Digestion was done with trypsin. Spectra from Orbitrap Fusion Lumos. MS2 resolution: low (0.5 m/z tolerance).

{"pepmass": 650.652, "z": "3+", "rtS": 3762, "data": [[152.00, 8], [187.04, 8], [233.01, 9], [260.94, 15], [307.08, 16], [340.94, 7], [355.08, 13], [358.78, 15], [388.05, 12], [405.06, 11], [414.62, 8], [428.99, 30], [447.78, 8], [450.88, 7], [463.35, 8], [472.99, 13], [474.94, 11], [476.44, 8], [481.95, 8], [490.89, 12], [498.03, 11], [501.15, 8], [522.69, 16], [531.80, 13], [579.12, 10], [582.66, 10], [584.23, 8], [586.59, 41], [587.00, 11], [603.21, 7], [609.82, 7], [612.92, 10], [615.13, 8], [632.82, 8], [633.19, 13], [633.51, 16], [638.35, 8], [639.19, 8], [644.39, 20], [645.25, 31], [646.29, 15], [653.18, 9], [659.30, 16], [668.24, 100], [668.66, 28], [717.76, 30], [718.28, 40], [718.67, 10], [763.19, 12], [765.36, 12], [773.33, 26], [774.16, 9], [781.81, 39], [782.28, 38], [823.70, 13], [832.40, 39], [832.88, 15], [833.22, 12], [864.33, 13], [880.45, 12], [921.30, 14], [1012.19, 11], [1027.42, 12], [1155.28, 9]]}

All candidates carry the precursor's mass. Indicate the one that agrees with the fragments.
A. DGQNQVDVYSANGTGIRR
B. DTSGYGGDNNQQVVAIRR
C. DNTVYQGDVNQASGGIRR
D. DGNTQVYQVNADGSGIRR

Answer: D (DGNTQVYQVNADGSGIRR).

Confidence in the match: firm, 99%
Fragment matches: {"388.05": "b4+", "501.15": "y4+", "522.69": "y10++", "586.59": "y11++ or b11-H2O++", "615.13": "b6+", "644.39": "b12-H2O++", "645.25": "y6+", "646.29": "y6+ iso1", "653.18": "b12++", "668.24": "y12++", "718.28": "y13++", "781.81": "y14++", "832.40": "y15++"}